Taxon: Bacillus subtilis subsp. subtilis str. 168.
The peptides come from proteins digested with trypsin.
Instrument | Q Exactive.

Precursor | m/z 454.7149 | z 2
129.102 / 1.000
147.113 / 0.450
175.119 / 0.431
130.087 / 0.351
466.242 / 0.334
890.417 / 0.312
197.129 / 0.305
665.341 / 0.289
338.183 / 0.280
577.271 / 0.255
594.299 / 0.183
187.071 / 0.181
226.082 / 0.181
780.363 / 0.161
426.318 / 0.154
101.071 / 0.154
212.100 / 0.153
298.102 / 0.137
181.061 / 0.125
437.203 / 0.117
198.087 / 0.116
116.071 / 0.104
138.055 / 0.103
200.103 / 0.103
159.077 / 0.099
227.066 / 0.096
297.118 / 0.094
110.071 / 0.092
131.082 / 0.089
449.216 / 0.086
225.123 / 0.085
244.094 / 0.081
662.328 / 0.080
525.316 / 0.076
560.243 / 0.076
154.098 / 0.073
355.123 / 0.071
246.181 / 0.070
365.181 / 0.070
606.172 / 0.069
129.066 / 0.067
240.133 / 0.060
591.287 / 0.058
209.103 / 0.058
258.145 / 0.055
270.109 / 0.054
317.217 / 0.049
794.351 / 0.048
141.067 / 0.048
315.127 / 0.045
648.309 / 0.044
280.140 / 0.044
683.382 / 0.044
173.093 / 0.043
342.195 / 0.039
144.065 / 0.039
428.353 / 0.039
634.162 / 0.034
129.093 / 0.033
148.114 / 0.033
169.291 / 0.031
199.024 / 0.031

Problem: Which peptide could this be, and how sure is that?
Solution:
1. QDAQQYR (0.99)

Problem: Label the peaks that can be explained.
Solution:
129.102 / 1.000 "?"
147.113 / 0.450 "?"
175.119 / 0.431 "y1"
130.087 / 0.351 "?"
466.242 / 0.334 "y3"
890.417 / 0.312 "?"
197.129 / 0.305 "?"
665.341 / 0.289 "y5"
338.183 / 0.280 "y2"
577.271 / 0.255 "y4-17"
594.299 / 0.183 "y4"
187.071 / 0.181 "?"
226.082 / 0.181 "b2-18"
780.363 / 0.161 "y6"
426.318 / 0.154 "?"
101.071 / 0.154 "a1"
212.100 / 0.153 "?"
298.102 / 0.137 "b3-17"
181.061 / 0.125 "?"
437.203 / 0.117 "?"
198.087 / 0.116 "?"
116.071 / 0.104 "?"
138.055 / 0.103 "?"
200.103 / 0.103 "?"
159.077 / 0.099 "?"
227.066 / 0.096 "b2-17"
297.118 / 0.094 "b3-18"
110.071 / 0.092 "?"
131.082 / 0.089 "?"
449.216 / 0.086 "y3-17"
225.123 / 0.085 "?"
244.094 / 0.081 "b2"
662.328 / 0.080 "?"
525.316 / 0.076 "?"
560.243 / 0.076 "?"
154.098 / 0.073 "?"
355.123 / 0.071 "?"
246.181 / 0.070 "?"
365.181 / 0.070 "?"
606.172 / 0.069 "?"
129.066 / 0.067 "?"
240.133 / 0.060 "?"
591.287 / 0.058 "?"
209.103 / 0.058 "?"
258.145 / 0.055 "?"
270.109 / 0.054 "?"
317.217 / 0.049 "?"
794.351 / 0.048 "?"
141.067 / 0.048 "?"
315.127 / 0.045 "b3"
648.309 / 0.044 "y5-17"
280.140 / 0.044 "?"
683.382 / 0.044 "?"
173.093 / 0.043 "?"
342.195 / 0.039 "?"
144.065 / 0.039 "?"
428.353 / 0.039 "?"
634.162 / 0.034 "?"
129.093 / 0.033 "?"
148.114 / 0.033 "?"
169.291 / 0.031 "?"
199.024 / 0.031 "?"

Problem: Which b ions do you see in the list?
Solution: b2 and b3.

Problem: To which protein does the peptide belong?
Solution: Riboflavin biosynthesis protein RibD (ribD, P17618), residues 177 to 183.

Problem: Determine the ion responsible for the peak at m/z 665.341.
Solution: m/z 665.341 = y5; the last 5 residues (AQQYR), charge 1+.